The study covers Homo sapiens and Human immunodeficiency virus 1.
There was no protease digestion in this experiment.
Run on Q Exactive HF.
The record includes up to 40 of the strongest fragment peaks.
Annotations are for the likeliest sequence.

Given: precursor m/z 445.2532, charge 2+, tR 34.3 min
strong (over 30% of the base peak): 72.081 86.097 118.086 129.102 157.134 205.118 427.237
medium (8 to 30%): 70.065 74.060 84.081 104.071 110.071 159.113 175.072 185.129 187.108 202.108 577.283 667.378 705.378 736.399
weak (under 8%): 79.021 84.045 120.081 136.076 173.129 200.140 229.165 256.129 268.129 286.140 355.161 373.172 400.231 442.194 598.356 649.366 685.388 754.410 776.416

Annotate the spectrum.
118.086 y1 +V; 205.118 y2 +S; 577.283 y6; 705.378 y7 +K; 776.416 y8 +A; 185.129 b2 +LA; 598.356 b6; 685.388 b7 +S; 187.108 y2-H2O; 667.378 b7-H2O; 754.410 b8-H2O; 157.134 a2; 175.072 internal SS; 200.140 internal AK; 268.129 internal PST-H2O; 286.140 internal PST; 373.172 internal PSTS; 70.065 immonium P; 72.081 immonium V; 74.060 immonium T; 84.081 immonium K-NH3; 86.097 immonium L/I

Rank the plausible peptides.
LAKPSTSSV (0.99)